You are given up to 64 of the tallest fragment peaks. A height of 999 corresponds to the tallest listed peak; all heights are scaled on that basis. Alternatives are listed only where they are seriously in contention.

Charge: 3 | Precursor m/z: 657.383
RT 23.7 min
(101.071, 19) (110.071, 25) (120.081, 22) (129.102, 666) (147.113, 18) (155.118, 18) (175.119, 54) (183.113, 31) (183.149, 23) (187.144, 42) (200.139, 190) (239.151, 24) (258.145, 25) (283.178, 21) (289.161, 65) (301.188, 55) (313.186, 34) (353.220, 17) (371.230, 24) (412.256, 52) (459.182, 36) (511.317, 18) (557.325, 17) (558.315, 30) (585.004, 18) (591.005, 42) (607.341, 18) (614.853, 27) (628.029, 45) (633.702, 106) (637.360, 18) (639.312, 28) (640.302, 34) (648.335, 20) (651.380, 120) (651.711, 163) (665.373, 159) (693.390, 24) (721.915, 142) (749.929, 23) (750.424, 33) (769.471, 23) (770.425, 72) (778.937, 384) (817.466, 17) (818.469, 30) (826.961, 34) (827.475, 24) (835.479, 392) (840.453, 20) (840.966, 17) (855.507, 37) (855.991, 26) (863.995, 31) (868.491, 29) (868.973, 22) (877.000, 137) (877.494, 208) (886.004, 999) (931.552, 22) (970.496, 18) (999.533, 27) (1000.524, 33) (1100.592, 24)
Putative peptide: AKTLNLTLKVWRQENR (secure, 99%)
Formula: C87H148N28O24 | Share of listed intensity explained: 66% | Bond coverage: 9 of 15 | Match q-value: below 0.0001 | From protein: 4Fe-4S ferredoxin iron-sulfur binding domain protein (Amuc_0984, B2UQS8) | Location: 2-17 | Observed mass: 1969.127 Da
Assignments: 101.071 [immonium Q] | 175.119 [y1] | 183.113 [b2-17] | 200.139 [b2] | 283.178 [b3-18] | 289.161 [y2] | 301.188 [b3] | 557.325 [y13^3] | 591.005 [y14^3] | 614.853 [y9^2] | 633.702 [y15^3] | 651.380 [p-18^3] | 651.711 [p-17^3] | 665.373 [y10^2] | 721.915 [y11^2] | 770.425 [y12-17^2] | 778.937 [y12^2] | 826.961 [y13-17^2] | 835.479 [y13^2] | 877.000 [y14-18^2] | 877.494 [y14-17^2] | 886.004 [y14^2]

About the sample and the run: The specimen is from Akkermansia muciniphila ATCC BAA-835. Recorded for this sample: strain: MucT (ATCC BAA-835); material: cells; medium: basal medium; treatment: vehicle control; time: 12 h. Enzymatic digestion was performed using trypsin. The instrument in this experiment was Orbitrap Exploris 480; ions were fragmented by HCD.